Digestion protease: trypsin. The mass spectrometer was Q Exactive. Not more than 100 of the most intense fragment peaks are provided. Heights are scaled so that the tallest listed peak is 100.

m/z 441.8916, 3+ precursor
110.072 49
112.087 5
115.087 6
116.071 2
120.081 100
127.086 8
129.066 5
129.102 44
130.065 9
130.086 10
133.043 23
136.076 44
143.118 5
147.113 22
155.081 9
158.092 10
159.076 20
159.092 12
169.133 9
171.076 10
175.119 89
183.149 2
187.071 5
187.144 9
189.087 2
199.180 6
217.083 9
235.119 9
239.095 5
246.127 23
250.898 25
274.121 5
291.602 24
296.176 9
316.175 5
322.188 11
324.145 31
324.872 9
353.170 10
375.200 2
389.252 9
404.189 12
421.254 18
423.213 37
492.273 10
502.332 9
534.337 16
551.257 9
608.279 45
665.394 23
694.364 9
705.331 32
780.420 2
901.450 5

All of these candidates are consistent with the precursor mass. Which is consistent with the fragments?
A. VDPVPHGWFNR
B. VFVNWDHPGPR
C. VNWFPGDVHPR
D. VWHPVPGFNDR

Answer: D

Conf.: 0.99
Assignments:
175.119 → y1
404.189 → y3
551.257 → y4
608.279 → y5
705.331 → y6
353.170 → y6++
901.450 → y8
423.213 → b3
158.092 → y1-NH3
127.086 → int PG-CO
155.081 → int PG
235.119 → int HP
324.145 → int WH
110.072 → H immonium
112.087 → R-NH3 immonium
120.081 → F immonium
159.092 → W immonium
Likely co-fragmented peptide: TDYLTLR (2+), giving b2 217.083, y3 389.252, y4 502.332, y5 665.394, y6 780.420